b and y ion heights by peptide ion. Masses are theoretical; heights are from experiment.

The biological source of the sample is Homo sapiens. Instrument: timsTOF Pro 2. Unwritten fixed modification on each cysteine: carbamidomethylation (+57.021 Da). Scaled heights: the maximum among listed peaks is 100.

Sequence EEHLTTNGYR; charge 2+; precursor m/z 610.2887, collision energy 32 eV
m=610.283;h=100 [b5]
m=610.294;h=73 [y5]
m=509.235;h=64 [b4]
m=711.342;h=58 [y6]
m=509.247;h=58 [y4]
m=396.151;h=44 [b3]
m=259.092;h=35 [b2]
m=395.204;h=20 [y3]
m=711.331;h=16 [b6]
m=1045.458;h=15 [b9]

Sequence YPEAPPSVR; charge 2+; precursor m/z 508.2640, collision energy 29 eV
m=555.325;h=100 [y5]
m=755.405;h=60 [y7]
m=626.362;h=46 [y6]
m=852.457;h=32 [y8]
m=458.272;h=32 [y4]
m=390.166;h=21 [b3]
m=461.203;h=18 [b4]
m=261.123;h=11 [b2]
m=361.219;h=8 [y3]
m=655.309;h=8 [b6]
m=274.187;h=6 [y2]
m=742.341;h=6 [b7]
m=558.256;h=5 [b5]
m=841.409;h=3 [b8]

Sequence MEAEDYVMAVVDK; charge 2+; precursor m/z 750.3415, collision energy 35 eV
m=662.354;h=100 [y6]
m=576.197;h=73 [b5]
m=761.423;h=66 [y7]
m=461.170;h=55 [b4]
m=1239.593;h=55 [y11]
m=531.314;h=50 [y5]
m=460.277;h=49 [y4]
m=261.090;h=43 [b2]
m=838.329;h=41 [b7]
m=361.208;h=39 [y3]
m=332.127;h=36 [b3]
m=739.260;h=35 [b6]
m=1039.513;h=35 [y9]
m=262.140;h=33 [y2]
m=924.486;h=25 [y8]
m=969.369;h=22 [b8]
m=1168.555;h=16 [y10]
m=1238.543;h=13 [b11]
m=1040.406;h=8 [b9]
m=1139.475;h=7 [b10]
m=1368.635;h=3 [y12]
m=1353.570;h=3 [b12]

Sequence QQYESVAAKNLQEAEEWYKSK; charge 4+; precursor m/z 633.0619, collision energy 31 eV
m=525.303;h=100 [y4]
m=711.382;h=99 [y5]
m=636.262;h=87 [b5]
m=840.425;h=78 [y6]
m=909.929;h=72 [b16²⁺]
m=862.436;h=71 [y14²⁺]
m=549.230;h=58 [b4]
m=420.188;h=56 [b3]
m=616.817;h=51 [b11²⁺]
m=969.468;h=50 [y7]
m=991.005;h=46 [y17²⁺]
m=585.277;h=44 [y9²⁺]
m=1169.547;h=40 [y9]
m=705.849;h=38 [y11²⁺]
m=420.716;h=38 [y6²⁺]
m=735.331;h=36 [b6]
m=745.368;h=35 [b13²⁺]
m=897.955;h=35 [y15²⁺]
m=845.408;h=31 [b15²⁺]
m=762.870;h=30 [y12²⁺]
m=1524.733;h=29 [y12]
m=503.254;h=28 [b9²⁺]
m=806.368;h=26 [b7]
m=1055.526;h=26 [y18²⁺]
m=520.756;h=26 [y8²⁺]
m=1040.505;h=26 [y8]
m=485.237;h=24 [y7²⁺]
m=947.489;h=22 [y16²⁺]
m=649.307;h=16 [y10²⁺]
m=826.918;h=14 [y13²⁺]
m=1297.606;h=14 [y10]
m=362.240;h=13 [y3]
m=257.124;h=8 [b2]
m=1410.690;h=7 [y11]

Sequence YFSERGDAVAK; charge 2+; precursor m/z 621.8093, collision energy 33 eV
m=855.363;h=100 [b7]
m=932.480;h=68 [y9]
m=218.150;h=61 [y2]
m=926.400;h=58 [b8]
m=388.255;h=47 [y4]
m=716.405;h=47 [y7]
m=560.304;h=42 [y6]
m=1025.469;h=20 [b9]
m=683.315;h=18 [b5]
m=1096.506;h=11 [b10]
m=1079.548;h=9 [y10]

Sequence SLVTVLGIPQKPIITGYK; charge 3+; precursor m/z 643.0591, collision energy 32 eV
m=791.466;h=100 [y7]
m=864.027;h=93 [y16²⁺]
m=814.493;h=92 [y15²⁺]
m=572.840;h=87 [y10²⁺]
m=714.435;h=76 [y13²⁺]
m=500.308;h=61 [b5]
m=396.237;h=57 [y7²⁺]
m=763.969;h=53 [y14²⁺]
m=629.382;h=45 [y11²⁺]
m=581.329;h=40 [y5]
m=1144.672;h=36 [y10]
m=300.192;h=33 [b3]
m=657.893;h=33 [y12²⁺]
m=310.176;h=28 [y2]
m=670.413;h=26 [b7]
m=919.561;h=26 [y8]
m=401.239;h=25 [b4]
m=524.313;h=25 [y9²⁺]
m=613.392;h=24 [b6]
m=367.198;h=22 [y3]
m=1314.778;h=22 [y12]
m=201.123;h=21 [b2]
m=809.501;h=20 [b16²⁺]
m=1257.757;h=17 [y11]
m=1047.620;h=16 [y9]
m=694.413;h=15 [y6]
m=920.569;h=10 [y17²⁺]
m=468.245;h=9 [y4]
m=1427.862;h=9 [y13]

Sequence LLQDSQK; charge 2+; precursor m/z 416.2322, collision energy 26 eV
m=605.289;h=100 [y5]
m=718.373;h=51 [y6]
m=227.175;h=46 [b2]
m=557.293;h=39 [b5]
m=477.230;h=34 [y4]
m=362.203;h=29 [y3]
m=685.352;h=26 [b6]
m=275.171;h=25 [y2]

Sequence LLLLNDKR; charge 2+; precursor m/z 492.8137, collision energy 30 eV
m=758.452;h=100 [y6]
m=645.368;h=77 [y5]
m=303.214;h=15 [y2]
m=532.284;h=15 [y4]
m=871.536;h=15 [y7]
m=418.241;h=13 [y3]
m=340.259;h=7 [b3]
m=227.175;h=6 [b2]
m=453.344;h=6 [b4]
m=682.413;h=3 [b6]

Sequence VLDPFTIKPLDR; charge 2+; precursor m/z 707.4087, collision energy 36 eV
m=628.378;h=100 [y5]
m=842.509;h=92 [y7]
m=500.283;h=82 [y4]
m=741.462;h=75 [y6]
m=1086.631;h=58 [y9]
m=1201.658;h=42 [y10]
m=989.578;h=33 [y8]
m=786.440;h=23 [b7]
m=673.356;h=20 [b6]
m=572.308;h=20 [b5]
m=328.187;h=19 [b3]
m=914.535;h=18 [b8]
m=290.146;h=16 [y2]
m=213.160;h=13 [b2]
m=1124.671;h=11 [b10]
m=1239.698;h=10 [b11]
m=425.239;h=10 [b4]
m=1314.742;h=7 [y11]
m=403.230;h=2 [y3]